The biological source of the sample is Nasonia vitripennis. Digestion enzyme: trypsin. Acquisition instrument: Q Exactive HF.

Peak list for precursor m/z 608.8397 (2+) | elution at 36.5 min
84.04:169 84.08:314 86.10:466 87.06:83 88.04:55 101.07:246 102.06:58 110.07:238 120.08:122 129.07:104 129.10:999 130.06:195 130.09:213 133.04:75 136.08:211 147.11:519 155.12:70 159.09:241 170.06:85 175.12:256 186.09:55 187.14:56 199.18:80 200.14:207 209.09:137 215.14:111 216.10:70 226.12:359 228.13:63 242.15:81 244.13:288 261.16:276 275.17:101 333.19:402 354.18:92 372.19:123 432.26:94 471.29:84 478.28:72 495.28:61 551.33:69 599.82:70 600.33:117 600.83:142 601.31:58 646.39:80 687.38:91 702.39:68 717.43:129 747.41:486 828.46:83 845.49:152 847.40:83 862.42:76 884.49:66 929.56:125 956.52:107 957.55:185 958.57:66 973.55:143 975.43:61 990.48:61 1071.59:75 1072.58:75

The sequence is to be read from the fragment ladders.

Precursor m/z 608.8397 at 2+ works out to 1215.665 Da neutral mass.

The y ions, taken from the C-terminus, build up from water plus a proton (19.018):
y1 147.11: +128.09 = K
y2 333.19: +186.08 = W
y3 432.26: +99.07 = V
y5 646.39: +214.13 = a mass that would fit L/I + T
y6 717.43: +71.04 = A
y7 845.49: +128.06 = Q
y8 973.55: +128.06 = Q
Step from the final y ion to the whole peptide (MH+): 243.12 = a mass that would fit D + K, or R + S

b series, N-terminal residue first, counted from a proton (1.007):
b2 244.13: +243.12 = a mass that would fit D + K, or R + S
b3 372.19: +128.06 = Q
b(n) 884.49: +512.30 = a stretch that the mass alone does not identify
Subtract the last b ion from the whole peptide (MH+, less water): 314.17 = a mass that would fit K + W

Putting the steps together: <gap 243.12>QQA<gap 214.13>VWK. This is not a full sequence.

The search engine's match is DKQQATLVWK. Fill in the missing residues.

Gap 243.12 -> DK (243.122)
Gap 214.13 -> TL (214.132)
Its calculated mass is 1215.661 Da, and the precursor gives 1215.665.

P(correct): 0.99
Ions assigned: y(1)-H2O+ at 129.10, y(1)+ at 147.11, L/I immonium at 86.10, y(2)+ at 333.19, b(2)-H2O+ at 226.12, K-NH3 immonium at 84.08, b(2)+ at 244.13, Q immonium at 101.07, W immonium at 159.09, y(1)-NH3+ at 130.09, Q-NH3 immonium at 84.04, y(7)+ at 845.49, y(8)+ at 973.55, precursor-NH3++ isotope at 600.83, y(6)+ at 717.43, b(3)+ at 372.19, precursor-NH3++ at 600.33, y(8)-NH3+ at 956.52, y(3)+ at 432.26, b(3)-H2O+ at 354.18, y(7)-NH3+ at 828.46, y(5)+ at 646.39, y(8)-H2O++ at 478.28, y(9)++ at 551.33, b(8)+ at 884.49, a(1)+ at 88.04